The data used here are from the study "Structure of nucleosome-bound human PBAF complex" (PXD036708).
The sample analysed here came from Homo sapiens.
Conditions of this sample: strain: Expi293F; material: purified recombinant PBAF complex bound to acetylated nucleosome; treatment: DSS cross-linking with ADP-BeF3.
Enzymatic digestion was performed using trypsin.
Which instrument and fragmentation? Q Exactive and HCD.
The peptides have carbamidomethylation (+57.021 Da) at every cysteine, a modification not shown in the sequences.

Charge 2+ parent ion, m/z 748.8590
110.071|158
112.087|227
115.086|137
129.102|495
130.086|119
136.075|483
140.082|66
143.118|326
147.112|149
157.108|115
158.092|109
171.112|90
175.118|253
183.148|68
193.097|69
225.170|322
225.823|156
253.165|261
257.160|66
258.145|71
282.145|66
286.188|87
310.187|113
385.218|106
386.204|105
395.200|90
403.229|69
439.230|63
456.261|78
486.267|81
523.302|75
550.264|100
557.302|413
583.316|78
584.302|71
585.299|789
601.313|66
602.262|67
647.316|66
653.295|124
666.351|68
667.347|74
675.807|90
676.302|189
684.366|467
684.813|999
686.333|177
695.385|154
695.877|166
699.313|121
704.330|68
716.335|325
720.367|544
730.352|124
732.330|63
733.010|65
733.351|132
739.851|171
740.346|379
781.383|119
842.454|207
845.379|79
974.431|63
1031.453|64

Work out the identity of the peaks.
y1+ +K (147.112), y4+ +GYR (523.302), y6+ +EE (781.383), b5+ (601.313), b6+ +D (716.335), b7+ +E (845.379), b8+ +E (974.431), b9+ +G (1031.453), b11++ +YR (675.807), y1-H2O+ (129.102), y1-NH3+ (130.086), y2-NH3+ (286.188), b2-NH3+ (253.165), b6-NH3+ (699.313), parent-H2O++ (739.851), parent-NH3++ (740.346), imm(R-NH3) (112.087), imm(Y) (136.075)

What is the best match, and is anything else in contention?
{"RLMAEDEEGYRK": 0.99}

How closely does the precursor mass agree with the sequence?
Expected m/z 748.8617; deviation -3.7 ppm.